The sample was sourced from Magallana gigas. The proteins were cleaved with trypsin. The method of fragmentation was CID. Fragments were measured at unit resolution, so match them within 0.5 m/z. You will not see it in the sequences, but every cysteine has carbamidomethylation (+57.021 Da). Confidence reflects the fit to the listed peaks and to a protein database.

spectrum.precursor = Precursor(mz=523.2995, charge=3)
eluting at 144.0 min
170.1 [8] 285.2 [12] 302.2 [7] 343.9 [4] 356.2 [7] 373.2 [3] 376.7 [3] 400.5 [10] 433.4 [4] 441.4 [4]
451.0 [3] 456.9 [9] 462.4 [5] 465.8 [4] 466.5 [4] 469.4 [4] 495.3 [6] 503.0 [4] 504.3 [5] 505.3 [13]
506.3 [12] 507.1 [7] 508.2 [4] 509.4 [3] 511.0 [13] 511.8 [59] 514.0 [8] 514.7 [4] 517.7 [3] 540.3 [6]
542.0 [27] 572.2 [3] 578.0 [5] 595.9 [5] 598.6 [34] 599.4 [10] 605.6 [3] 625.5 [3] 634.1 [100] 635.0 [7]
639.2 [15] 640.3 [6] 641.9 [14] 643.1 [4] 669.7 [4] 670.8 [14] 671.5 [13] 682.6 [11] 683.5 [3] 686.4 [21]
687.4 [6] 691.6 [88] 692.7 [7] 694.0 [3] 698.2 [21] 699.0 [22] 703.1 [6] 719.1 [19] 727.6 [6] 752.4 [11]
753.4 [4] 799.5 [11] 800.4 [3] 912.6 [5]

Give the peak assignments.
302.2 = b2, 373.2 = b3, 400.5 = y7++, 456.9 = y8++, 462.4 = y4, 542.0 = y10++, 598.6 = y11++, 634.1 = y12++, 682.6 = y13-H2O++, 686.4 = y6, 687.4 = y6 M+1, 691.6 = y13++, 799.5 = y7, 800.4 = y7 M+1, 912.6 = y8

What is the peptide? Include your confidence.
WDALAVLLSHTITK
Conf.: 0.99

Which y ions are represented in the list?
y4, y6, y7, y8, y10, y11, y12 and y13.